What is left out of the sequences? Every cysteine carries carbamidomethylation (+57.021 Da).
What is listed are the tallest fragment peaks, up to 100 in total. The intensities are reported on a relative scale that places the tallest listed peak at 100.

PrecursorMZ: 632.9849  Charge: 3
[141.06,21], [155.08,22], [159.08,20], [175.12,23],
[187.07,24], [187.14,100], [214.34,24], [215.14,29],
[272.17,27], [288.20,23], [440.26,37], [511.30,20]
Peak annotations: 175.12 = y1 +R | 272.17 = y2 +P | 440.26 = y4 +PA | 511.30 = y5 +A
Hits:
  GVPGFFVHGSNDTAAPAPR (prob. 60%)
Precursor neutral mass: 1895.933 Da

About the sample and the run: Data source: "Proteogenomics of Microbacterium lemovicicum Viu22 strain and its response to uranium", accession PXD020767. Organism(s): Microbacterium sp. LEw-1055. Shotgun proteomics of the bacterium Microbacterium lemovicicum Viu22 exposed to 10 µM uranyl nitrate versus an untreated control, sampled at 30 min, 4 h and 24 h. Proteins were identified against a database derived from the strain's complete genome. Experimental condition: strain: Viu22. The protease here was trypsin. Instrument used: Q Exactive HF.